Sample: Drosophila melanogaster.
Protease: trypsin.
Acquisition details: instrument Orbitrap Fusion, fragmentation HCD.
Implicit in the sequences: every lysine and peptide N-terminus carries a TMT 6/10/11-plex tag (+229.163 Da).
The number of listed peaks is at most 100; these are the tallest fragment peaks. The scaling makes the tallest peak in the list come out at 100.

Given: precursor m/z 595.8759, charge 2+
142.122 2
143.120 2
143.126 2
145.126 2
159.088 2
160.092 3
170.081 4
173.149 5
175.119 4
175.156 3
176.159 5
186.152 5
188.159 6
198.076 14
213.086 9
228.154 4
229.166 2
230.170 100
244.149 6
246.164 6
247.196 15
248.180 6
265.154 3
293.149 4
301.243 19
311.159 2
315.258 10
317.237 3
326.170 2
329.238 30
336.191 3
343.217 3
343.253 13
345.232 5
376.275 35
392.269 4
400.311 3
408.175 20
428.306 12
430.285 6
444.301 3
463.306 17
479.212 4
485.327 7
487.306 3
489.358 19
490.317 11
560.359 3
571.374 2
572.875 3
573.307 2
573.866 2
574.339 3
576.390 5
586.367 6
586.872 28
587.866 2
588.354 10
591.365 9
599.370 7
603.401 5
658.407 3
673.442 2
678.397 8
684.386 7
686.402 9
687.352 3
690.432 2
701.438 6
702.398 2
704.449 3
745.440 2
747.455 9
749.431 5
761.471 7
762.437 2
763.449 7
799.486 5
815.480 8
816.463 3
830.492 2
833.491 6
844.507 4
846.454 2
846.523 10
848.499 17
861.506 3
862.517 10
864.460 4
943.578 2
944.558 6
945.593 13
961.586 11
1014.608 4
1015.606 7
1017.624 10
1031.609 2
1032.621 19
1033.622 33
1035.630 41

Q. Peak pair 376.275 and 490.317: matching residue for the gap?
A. Difference 114.042, in line with asparagine (N) (residue mass 114.043).

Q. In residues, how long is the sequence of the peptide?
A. It has 7 residues.

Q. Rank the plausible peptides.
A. LSGTINK
Reliability: secure, 99%

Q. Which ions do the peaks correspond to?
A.
230.17 intact tag
376.28 y1+
586.87 p-H2O++
848.50 y6+
343.25 b1+
490.32 y2+
315.26 a1+
588.35 b4+
815.48 b6+
761.47 y5+
701.44 b5+
430.29 b2+
603.40 y3+
487.31 b3+
560.36 a4+
704.45 y4+
673.44 a5+
830.49 y6-H2O+